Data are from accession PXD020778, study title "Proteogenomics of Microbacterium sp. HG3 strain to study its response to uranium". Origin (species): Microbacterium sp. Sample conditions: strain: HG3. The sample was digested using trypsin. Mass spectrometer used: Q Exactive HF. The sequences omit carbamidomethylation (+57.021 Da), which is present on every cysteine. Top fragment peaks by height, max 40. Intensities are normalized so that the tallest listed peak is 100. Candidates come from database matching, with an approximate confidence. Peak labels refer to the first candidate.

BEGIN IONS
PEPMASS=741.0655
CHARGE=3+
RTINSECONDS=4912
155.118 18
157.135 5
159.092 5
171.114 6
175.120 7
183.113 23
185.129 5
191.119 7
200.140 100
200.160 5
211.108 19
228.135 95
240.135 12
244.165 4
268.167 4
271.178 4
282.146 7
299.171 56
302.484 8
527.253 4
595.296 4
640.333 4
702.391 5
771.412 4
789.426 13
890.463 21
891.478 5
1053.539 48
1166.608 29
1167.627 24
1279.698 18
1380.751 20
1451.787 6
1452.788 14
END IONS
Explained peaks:
LA-CO internal: 157.135
AV internal: 171.114
LA internal: 185.129
a(2): 200.140
b(2)-NH3: 211.108
b(2): 228.135
y(2): 244.165
a(3): 271.178
b(3)-NH3: 282.146
b(3): 299.171
y(7): 702.391
y(8)-H2O: 771.412
y(8): 789.426
y(9): 890.463
y(10): 1053.539
y(11): 1166.608
y(12): 1279.698
y(13): 1380.751
y(14): 1451.787
Proposed peptides: {"NLAVGSDIATLIYTSGSTGRPK": "99%"}
Precursor error: -0.2 ppm
Backbone bonds with an ion: 11 of 21
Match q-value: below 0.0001
Measured neutral mass: 2220.175 Da
Residues the ladder does not order: N1-L2, V4-I8, G16-R20, P21-K22